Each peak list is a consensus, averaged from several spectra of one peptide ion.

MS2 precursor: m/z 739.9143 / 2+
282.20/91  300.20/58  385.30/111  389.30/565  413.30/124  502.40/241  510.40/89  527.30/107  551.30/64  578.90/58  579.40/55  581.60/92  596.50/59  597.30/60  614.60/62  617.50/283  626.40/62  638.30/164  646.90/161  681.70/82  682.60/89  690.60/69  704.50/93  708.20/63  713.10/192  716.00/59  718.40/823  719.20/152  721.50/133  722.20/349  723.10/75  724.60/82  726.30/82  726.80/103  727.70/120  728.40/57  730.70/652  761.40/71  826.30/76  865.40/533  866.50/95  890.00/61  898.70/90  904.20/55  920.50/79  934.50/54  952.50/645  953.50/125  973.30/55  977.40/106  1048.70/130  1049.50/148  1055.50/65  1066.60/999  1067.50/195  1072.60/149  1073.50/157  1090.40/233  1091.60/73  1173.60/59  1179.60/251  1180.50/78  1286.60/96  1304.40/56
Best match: VSLLNSFTDITIR [very high, 99%]
Calculated mass: 1477.8140 Da
Explained intensity: 68%
Cleavages seen: 10 of 12
Protein: Transcription initiation factor TFIID subunit 3 (taf3, Q9P6P0)
Protein's organism: Schizosaccharomyces pombe
Residues whose order the peaks leave open: T11-R13
Ion assignments: [(389.30, "y3"), (502.40, "y4"), (617.50, "y5"), (718.40, "y6"), (865.40, "y7"), (952.50, "y8"), (1066.60, "y9"), (1179.60, "y10"), (646.90, "y11 2+"), (690.60, "y12 2+"), (300.20, "b3"), (413.30, "b4"), (527.30, "b5"), (761.40, "b7"), (977.40, "b9"), (934.50, "y8-H2O"), (1049.50, "y9-NH3"), (282.20, "b3-H2O"), (510.40, "b5-NH3"), (597.30, "b6-NH3"), (1072.60, "b10-H2O"), (1073.50, "b10-NH3"), (1173.60, "b11-H2O"), (385.30, "a4"), (730.70, "precursor-H2O 2+"), (866.50, "y7 13C"), (953.50, "y8 13C"), (1067.50, "y9 13C"), (1180.50, "y10 13C")]

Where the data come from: Source species: Schizosaccharomyces pombe. The fragments were produced by CID. MS2 resolution: low (0.5 m/z tolerance).